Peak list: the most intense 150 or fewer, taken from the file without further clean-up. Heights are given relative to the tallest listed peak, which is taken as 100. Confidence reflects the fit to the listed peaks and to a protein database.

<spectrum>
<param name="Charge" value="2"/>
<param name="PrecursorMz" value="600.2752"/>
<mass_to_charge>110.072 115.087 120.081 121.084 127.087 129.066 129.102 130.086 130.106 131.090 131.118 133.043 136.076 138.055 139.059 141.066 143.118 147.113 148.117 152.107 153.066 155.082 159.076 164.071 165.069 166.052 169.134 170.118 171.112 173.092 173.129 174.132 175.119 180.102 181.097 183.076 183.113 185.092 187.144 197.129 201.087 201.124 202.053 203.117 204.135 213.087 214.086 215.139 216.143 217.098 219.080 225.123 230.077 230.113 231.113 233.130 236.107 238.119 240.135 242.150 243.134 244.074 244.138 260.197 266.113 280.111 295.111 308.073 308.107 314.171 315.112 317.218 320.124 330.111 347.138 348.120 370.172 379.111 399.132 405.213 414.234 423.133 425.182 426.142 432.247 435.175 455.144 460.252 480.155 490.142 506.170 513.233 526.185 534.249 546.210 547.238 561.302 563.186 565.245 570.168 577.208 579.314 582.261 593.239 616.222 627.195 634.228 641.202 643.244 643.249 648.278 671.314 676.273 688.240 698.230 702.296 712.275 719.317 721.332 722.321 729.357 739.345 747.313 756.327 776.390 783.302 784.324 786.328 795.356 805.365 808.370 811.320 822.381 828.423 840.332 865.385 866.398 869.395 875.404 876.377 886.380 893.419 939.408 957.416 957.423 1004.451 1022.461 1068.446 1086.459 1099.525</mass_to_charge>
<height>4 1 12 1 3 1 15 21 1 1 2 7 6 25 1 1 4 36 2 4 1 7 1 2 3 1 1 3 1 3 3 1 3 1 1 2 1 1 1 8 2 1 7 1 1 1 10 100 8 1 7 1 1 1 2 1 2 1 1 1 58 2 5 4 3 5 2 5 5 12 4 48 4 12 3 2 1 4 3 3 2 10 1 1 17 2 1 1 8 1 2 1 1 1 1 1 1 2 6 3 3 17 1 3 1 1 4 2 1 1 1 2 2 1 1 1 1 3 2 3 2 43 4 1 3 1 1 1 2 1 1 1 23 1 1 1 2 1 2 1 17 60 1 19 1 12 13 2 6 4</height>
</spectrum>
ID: LEAM[Oxidation]C[Carbamidomethyl]FDGIK
Probability: 0.99
Calculated monoisotopic mass: 1198.5362 Da; Matched intensity: 73%; Bond coverage: 9 of 9; Protein match: Eukaryotic translation initiation factor 4C (LOC118267011, A0A2H1WP48); Taxon: Spodoptera frugiperda; Neutral mass: 1198.536 Da; Order not shown by the fragments: none
Peak labels: [(120.08, "imm. F"), (121.08, "imm. F isotope"), (129.10, "y1-H2O"), (130.09, "y1-NH3"), (130.11, "y1-H2O isotope"), (131.09, "y1-NH3 isotope"), (133.04, "imm. C(cam)"), (143.12, "GI-CO internal"), (147.11, "y1"), (148.12, "y1 isotope"), (171.11, "GI internal"), (173.09, "EA-CO internal"), (183.08, "EA-H2O internal"), (201.09, "EA internal"), (215.14, "a2"), (216.14, "a2 isotope"), (219.08, "AM[Oxidation] internal"), (225.12, "b2-H2O"), (243.13, "b2"), (244.14, "b2 isotope"), (260.20, "y2"), (280.11, "C[Carbamidomethyl]F-CO internal"), (308.07, "M[Oxidation]C[Carbamidomethyl] internal"), (308.11, "C[Carbamidomethyl]F internal"), (314.17, "b3"), (317.22, "y3"), (320.12, "FDG internal"), (330.11, "EAM[Oxidation]-H2O internal"), (348.12, "EAM[Oxidation] internal"), (370.17, "y6++"), (379.11, "AM[Oxidation]C[Carbamidomethyl] internal"), (414.23, "y4-H2O"), (423.13, "C[Carbamidomethyl]FD internal"), (432.25, "y4"), (455.14, "M[Oxidation]C[Carbamidomethyl]F internal"), (480.16, "C[Carbamidomethyl]FDG internal"), (561.30, "y5-H2O"), (570.17, "M[Oxidation]C[Carbamidomethyl]FD internal"), (579.31, "y5"), (721.33, "y6-H2O"), (722.32, "y6-NH3"), (739.35, "y6"), (822.38, "y7-CH4SO"), (886.38, "y7"), (893.42, "y8-CH4SO"), (939.41, "y8-H2O"), (957.42, "y8"), (1022.46, "y9-CH4SO"), (1068.45, "y9-H2O"), (1086.46, "y9")]

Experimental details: Species listed for the study: Spodoptera frugiperda and Trichoplusia ni. Sample details: strain: Sf21; material: cells; extract: tryptic peptides, high pH reversed-phase prefractionated; method: MaxQuant Andromeda peak list, HCD FTMS. enzyme=trypsin. Fragments with a clear isotope pattern were recalculated as singly charged ions.